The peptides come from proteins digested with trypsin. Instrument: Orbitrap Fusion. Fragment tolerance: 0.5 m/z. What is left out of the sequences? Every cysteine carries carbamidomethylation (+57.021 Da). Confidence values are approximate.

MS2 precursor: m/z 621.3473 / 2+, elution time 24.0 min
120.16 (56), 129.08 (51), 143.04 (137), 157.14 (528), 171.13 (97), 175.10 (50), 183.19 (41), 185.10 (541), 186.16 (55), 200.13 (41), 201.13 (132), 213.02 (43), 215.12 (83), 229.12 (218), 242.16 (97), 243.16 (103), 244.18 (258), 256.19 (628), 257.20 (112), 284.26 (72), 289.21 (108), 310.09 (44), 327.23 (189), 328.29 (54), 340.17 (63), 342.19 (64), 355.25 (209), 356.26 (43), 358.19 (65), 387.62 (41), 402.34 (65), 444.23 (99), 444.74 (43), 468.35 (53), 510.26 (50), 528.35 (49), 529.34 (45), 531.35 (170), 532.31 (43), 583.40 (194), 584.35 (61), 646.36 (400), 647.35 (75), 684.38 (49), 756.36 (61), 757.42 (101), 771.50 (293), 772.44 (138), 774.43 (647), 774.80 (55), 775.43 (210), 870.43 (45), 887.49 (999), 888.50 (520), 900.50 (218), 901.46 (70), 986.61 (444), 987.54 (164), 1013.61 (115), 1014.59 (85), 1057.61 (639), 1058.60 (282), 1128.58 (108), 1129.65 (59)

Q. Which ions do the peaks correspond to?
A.
- y1+, 175.10
- y2+, 289.21
- y3+, 402.34
- y4+, 531.35
- y5+, 646.36
- y6+, 774.43
- y7+, 887.49
- y7++, 444.23
- y8+, 986.61
- y9+, 1057.61
- b2+, 185.10
- b3+, 256.19
- b4+, 355.25
- b5+, 468.35
- y6-H2O+, 756.36
- y6-NH3+, 757.42
- y7-NH3+, 870.43
- a2+, 157.14
- a4+, 327.23
- b4+ isotope, 356.26
- y4+ isotope, 532.31
- y5+ isotope, 647.35
- y7+ isotope, 888.50
- y8+ isotope, 987.54
- y9+ isotope, 1058.60

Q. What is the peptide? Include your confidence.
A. AIAVLQDEINR - 99%

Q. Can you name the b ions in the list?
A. b2, b3, b4 and b5.

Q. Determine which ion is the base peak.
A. m/z 887.49 corresponds to y7+, i.e. the last 7 residues (LQDEINR), charge 1+.

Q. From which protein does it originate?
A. Phosphate transport regulator (Nmar_1038, A9A3K2), residues 14 to 24.

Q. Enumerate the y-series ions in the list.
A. y1, y2, y3, y4, y5, y6, y7, y8 and y9.